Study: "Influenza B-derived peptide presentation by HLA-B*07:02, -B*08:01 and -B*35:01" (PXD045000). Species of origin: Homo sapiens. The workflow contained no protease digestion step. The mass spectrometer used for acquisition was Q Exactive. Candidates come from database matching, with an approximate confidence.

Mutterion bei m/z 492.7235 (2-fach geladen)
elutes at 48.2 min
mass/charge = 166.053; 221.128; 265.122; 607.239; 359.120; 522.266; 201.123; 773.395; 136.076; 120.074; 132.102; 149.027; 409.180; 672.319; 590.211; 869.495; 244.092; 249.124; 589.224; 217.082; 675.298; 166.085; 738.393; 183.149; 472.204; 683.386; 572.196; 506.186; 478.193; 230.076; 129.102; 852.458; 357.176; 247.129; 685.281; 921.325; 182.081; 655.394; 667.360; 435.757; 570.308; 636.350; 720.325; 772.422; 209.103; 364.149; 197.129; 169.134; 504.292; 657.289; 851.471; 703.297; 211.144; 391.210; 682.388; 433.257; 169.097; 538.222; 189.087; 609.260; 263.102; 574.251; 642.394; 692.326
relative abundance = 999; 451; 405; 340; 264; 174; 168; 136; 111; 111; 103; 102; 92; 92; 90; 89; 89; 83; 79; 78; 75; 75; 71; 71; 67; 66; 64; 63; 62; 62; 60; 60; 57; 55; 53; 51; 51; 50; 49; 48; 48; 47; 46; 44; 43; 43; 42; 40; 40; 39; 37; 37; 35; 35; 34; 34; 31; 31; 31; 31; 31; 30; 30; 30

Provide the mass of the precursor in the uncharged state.
It is 983.432 Da, since (m/z − 1.00728) × 2 gives that value.

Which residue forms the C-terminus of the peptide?
M, methionine.

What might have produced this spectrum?
TFDNEIVM(ox)
Match confidence: 99%

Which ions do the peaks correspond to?
y1 = 166.05, y2-CH4SO = 201.12, a2 = 221.13, internal DN = 230.08, internal NE = 244.09, b2 = 249.12, internal FD = 263.10, y2 = 265.12, internal NEI = 357.18, internal DNE = 359.12, b3 = 364.15, internal DNEI = 472.20, b4 = 478.19, internal FDNE = 506.19, b5-H2O = 589.22, b5-NH3 = 590.21, b5 = 607.24, y6-CH4SO = 672.32, a6 = 692.33, b6-NH3 = 703.30, b6 = 720.33

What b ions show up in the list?
b2, b3, b4, b5 and b6.

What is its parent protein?
Microtubule-associated serine/threonine-protein kinase 3 (MAST3, O60307), residues 164 to 171.

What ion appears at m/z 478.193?
You are looking at b4 at m/z 478.193, which corresponds to the first 4 residues (TFDN), charge 1+.